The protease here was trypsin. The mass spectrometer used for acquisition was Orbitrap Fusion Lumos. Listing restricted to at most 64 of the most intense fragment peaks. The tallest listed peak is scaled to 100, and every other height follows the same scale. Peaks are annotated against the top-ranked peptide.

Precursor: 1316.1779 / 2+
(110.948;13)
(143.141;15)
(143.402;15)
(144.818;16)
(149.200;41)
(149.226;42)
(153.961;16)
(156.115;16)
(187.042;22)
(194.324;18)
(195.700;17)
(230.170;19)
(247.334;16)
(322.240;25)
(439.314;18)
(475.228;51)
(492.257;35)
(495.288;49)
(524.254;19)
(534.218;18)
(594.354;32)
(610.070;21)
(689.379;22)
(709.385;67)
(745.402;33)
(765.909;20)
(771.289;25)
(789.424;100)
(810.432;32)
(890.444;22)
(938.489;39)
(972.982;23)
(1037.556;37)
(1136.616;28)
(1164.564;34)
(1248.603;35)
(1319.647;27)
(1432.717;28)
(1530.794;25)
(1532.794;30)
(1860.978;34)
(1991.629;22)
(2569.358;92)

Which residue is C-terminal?
Arginine, symbol R.

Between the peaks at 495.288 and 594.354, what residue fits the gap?
The spacing of 99.066 matches valine (V), whose residue mass is 99.068.

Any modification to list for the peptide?
Yes. What should be reported: a TMTpro tag on the N-terminus, oxidation to kynurenine on W1 and oxidation on M10.

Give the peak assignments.
492.257 y4, 789.424 y7 +TPV, 1164.564 y10 +PYD, 495.288 b1 +(+304.21)-W(+3.99), 594.354 b2 +V, 709.385 b3 +D, 810.432 b4 +T, 938.489 b5 +Q, 1037.556 b6 +V, 1136.616 b7 +V, 475.228 y4-17, 1530.794 y14-64

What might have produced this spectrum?
1) (+304.21)-W(+3.99)VDTQVVLAM(+15.99)PYDTPVPGYR: 90%

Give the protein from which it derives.
Glycogen phosphorylase, muscle form (Pygm, Q9WUB3), residues 216 to 235; the same sequence is also encoded elsewhere (other genes: 1).

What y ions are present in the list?
y4, y7 and y10.

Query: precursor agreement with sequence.
The theoretical value, m/z 1316.1760, yields a relative error of +1.4 ppm.

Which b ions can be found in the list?
b1, b2, b3, b4, b5, b6 and b7.